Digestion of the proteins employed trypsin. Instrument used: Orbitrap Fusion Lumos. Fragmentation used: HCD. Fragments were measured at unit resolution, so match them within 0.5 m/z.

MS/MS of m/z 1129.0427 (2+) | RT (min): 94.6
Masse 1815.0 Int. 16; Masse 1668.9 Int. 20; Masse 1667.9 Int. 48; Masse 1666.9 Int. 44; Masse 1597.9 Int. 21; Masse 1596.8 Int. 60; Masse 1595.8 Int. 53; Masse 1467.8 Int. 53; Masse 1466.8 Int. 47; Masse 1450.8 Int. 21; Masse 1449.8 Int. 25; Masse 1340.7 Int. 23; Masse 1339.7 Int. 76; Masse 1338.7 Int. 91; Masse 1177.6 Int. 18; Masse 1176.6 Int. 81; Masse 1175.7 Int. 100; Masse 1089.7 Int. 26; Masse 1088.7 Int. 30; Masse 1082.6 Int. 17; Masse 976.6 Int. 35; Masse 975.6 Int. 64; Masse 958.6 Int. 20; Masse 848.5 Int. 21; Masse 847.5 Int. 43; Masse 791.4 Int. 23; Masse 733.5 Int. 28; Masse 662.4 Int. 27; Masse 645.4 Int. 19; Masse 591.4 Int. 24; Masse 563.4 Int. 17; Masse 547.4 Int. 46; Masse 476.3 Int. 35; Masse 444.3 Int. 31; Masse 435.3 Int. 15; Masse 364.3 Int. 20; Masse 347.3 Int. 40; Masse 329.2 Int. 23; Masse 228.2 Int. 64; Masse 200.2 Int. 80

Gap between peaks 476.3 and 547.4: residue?
It works out to 71.1, which fits alanine (A) (residue mass 71.0).

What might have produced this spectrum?
NITDFAEQYSIQNWAESIK
Chance of being right: 99%

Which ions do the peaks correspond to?
- 200.2: a2
- 228.2: b2
- 329.2: b3
- 347.3: y3
- 444.3: b4
- 476.3: y4
- 547.4: y5
- 563.4: a5
- 591.4: b5
- 645.4: b6-NH3
- 662.4: b6
- 733.5: y6
- 791.4: b7
- 847.5: y7
- 848.5: y7 M+1
- 958.6: y8-NH3
- 975.6: y8
- 976.6: y8 M+1
- 1082.6: b9
- 1088.7: y9
- 1089.7: y9 M+1
- 1175.7: y10
- 1176.6: y10 M+1
- 1338.7: y11
- 1339.7: y11 M+1
- 1449.8: y12-NH3
- 1450.8: y12-NH3 M+1
- 1466.8: y12
- 1467.8: y12 M+1
- 1595.8: y13
- 1596.8: y13 M+1
- 1666.9: y14
- 1667.9: y14 M+1